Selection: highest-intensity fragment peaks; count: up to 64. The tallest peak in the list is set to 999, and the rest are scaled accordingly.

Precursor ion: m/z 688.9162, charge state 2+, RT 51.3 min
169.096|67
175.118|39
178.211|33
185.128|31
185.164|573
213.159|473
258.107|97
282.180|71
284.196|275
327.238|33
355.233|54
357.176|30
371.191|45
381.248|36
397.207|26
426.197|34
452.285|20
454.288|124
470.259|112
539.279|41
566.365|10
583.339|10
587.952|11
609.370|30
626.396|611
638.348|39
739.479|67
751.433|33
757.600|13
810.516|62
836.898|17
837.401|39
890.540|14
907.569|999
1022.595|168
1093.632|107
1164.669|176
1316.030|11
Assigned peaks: y1+ +R = 175.118, y5+ = 626.396, y6+ +I = 739.479, y7+ +A = 810.516, y8+ +P = 907.569, y8++ = 454.288, y9+ +D = 1022.595, y10+ +A = 1093.632, y11+ +A = 1164.669, b2+ +VI = 213.159, b3+ +A = 284.196, b4+ +A = 355.233, b5+ +D = 470.259, b7+ +PA = 638.348, b8+ +I = 751.433, y5-NH3+ = 609.370, y8-NH3+ = 890.540, a2+ = 185.164, a4+ = 327.238, PA internal = 169.096, IA internal = 185.128, AAD internal = 258.107, PAI internal = 282.180, IAAD internal = 371.191, DPAI internal = 397.207, IPQL internal = 452.285
Peptide: VIAADPAIPQLLR
Estimated confidence: 99%
Runners-up: none found
Modified residues: none
Theoretical neutral mass: 1375.8187 Da
Explained intensity: 94%
Backbone bonds with an ion: 8 of 12
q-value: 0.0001
Species: Mycolicibacterium smegmatis
Precursor neutral mass: 1375.818 Da
Stretches of unproven order: V1-I2, P9-L12

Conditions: Sample origin: Mycolicibacterium smegmatis. Conditions of this sample: material: cells; genotype: ApeB-FLAG; treatment: anhydrotetracycline induction; dose: 10 ng/mL anhydrotetracycline; time: stationary phase (24 h); medium: Middlebrook 7H9 with 0.2% glycerol and 0.05% Tween 80; extract: anti-FLAG immunoprecipitation eluate. The proteins were cleaved with trypsin. How were the spectra acquired? On Orbitrap Fusion Lumos, using HCD.